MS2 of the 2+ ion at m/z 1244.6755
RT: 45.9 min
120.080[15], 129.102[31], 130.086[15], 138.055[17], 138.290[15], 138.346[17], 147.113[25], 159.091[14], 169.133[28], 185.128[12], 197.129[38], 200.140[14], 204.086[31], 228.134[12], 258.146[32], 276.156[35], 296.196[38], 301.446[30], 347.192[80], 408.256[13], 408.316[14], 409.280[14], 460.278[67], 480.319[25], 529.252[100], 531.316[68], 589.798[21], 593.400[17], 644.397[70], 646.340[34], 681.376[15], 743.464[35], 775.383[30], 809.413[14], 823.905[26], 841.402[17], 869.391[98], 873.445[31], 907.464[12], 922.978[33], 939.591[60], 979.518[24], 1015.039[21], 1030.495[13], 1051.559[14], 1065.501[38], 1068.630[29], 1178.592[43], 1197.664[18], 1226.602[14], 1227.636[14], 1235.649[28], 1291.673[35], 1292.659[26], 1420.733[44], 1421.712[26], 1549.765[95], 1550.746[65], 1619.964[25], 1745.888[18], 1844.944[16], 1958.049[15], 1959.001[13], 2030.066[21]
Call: AWRDPNEPVLLEEPVVLALAEK (prob. 99%)
Modified residues: none; Elemental formula: C114H182N28O34; Explained intensity: 76%; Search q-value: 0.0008; Observed mass: 2487.336 Da; Order not fixed by the main ion series: A1-D4, P5-E7, P8-V9
Ion assignments:
120.080[15] ?, 129.102[31] y1-H2O, 130.086[15] y1-NH3, 138.055[17] ?, 138.290[15] ?, 138.346[17] ?, 147.113[25] y1, 159.091[14] imm W, 169.133[28] internal PV-CO, 185.128[12] internal LA, 197.129[38] internal PV, 200.140[14] ?, 204.086[31] ?, 228.134[12] ?, 258.146[32] y2-H2O, 276.156[35] y2, 296.196[38] internal PVV, 301.446[30] ?, 347.192[80] y3, 408.256[13] ?, 408.316[14] ?, 409.280[14] internal PVVL, 460.278[67] y4, 480.319[25] internal PVVLA, 529.252[100] b4, 531.316[68] y5, 589.798[21] ?, 593.400[17] internal PVVLAL, 644.397[70] y6, 646.340[34] b11²⁺, 681.376[15] ?, 743.464[35] y7, 775.383[30] b13²⁺, 809.413[14] ?, 823.905[26] b14²⁺, 841.402[17] ?, 869.391[98] b7, 873.445[31] b15²⁺, 907.464[12] ?, 922.978[33] b16²⁺, 939.591[60] y9, 979.518[24] b17²⁺, 1015.039[21] b18²⁺, 1030.495[13] ?, 1051.559[14] ?, 1065.501[38] b9, 1068.630[29] y10, 1178.592[43] b10, 1197.664[18] y11, 1226.602[14] ?, 1227.636[14] ?, 1235.649[28] p-H2O²⁺, 1291.673[35] b11, 1292.659[26] ?, 1420.733[44] b12, 1421.712[26] ?, 1549.765[95] b13, 1550.746[65] ?, 1619.964[25] y15, 1745.888[18] b15, 1844.944[16] b16, 1958.049[15] b17, 1959.001[13] ?, 2030.066[21] ?

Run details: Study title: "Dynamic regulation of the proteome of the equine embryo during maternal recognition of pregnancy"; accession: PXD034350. Species of origin: Equus caballus. Experimental condition: material: embryo (conceptus). Digestion enzyme: trypsin. Instrument and fragmentation method: Q Exactive HF, HCD.